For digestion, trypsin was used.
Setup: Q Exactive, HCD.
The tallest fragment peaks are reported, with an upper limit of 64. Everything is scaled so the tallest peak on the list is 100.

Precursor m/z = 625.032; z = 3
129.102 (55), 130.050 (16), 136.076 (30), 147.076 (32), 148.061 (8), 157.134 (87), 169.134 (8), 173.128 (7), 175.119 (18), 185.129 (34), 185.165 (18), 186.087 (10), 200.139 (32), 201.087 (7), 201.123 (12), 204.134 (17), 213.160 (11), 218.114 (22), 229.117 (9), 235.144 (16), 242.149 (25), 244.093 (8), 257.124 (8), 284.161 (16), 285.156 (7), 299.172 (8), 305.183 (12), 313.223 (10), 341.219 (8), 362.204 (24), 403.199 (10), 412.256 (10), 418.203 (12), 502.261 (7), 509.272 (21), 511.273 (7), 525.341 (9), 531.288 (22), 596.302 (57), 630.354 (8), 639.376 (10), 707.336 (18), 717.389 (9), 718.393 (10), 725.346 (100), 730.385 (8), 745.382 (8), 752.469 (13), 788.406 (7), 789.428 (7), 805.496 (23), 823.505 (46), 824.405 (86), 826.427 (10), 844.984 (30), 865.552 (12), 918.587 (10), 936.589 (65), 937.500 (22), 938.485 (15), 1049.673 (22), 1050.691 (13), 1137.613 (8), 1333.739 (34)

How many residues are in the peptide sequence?
19 amino acid residues.

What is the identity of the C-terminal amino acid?
K = lysine.

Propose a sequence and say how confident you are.
1. AIGVAKPVSILVESFGTGK [near certain, 99%]

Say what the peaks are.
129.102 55 y_1-H2O
130.050 16 unassigned
136.076 30 unassigned
147.076 32 unassigned
148.061 8 unassigned
157.134 87 a_2
169.134 8 unassigned
173.128 7 int SI-CO
175.119 18 unassigned
185.129 34 b_2
185.165 18 int LV-CO
186.087 10 unassigned
200.139 32 int AK
201.087 7 unassigned
201.123 12 int SI
204.134 17 y_2
213.160 11 int LV
218.114 22 unassigned
229.117 9 int VE
235.144 16 unassigned
242.149 25 b_3
244.093 8 unassigned
257.124 8 unassigned
284.161 16 int PVS
285.156 7 unassigned
299.172 8 unassigned
305.183 12 y_3
313.223 10 a_4
341.219 8 b_4
362.204 24 y_4
403.199 10 unassigned
412.256 10 b_5
418.203 12 unassigned
502.261 7 unassigned
509.272 21 y_5
511.273 7 unassigned
525.341 9 b_11²⁺
531.288 22 unassigned
596.302 57 y_6
630.354 8 unassigned
639.376 10 unassigned
707.336 18 y_7-H2O
717.389 9 unassigned
718.393 10 unassigned
725.346 100 y_7
730.385 8 unassigned
745.382 8 unassigned
752.469 13 unassigned
788.406 7 unassigned
789.428 7 unassigned
805.496 23 b_9-H2O
823.505 46 b_9
824.405 86 unassigned
826.427 10 unassigned
844.984 30 y_17²⁺
865.552 12 unassigned
918.587 10 b_10-H2O
936.589 65 b_10
937.500 22 y_9
938.485 15 unassigned
1049.673 22 b_11
1050.691 13 unassigned
1137.613 8 y_11
1333.739 34 y_13

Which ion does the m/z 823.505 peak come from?
m/z 823.505 is identified as b_9, representing the first 9 residues (AIGVAKPVS), charge 1+.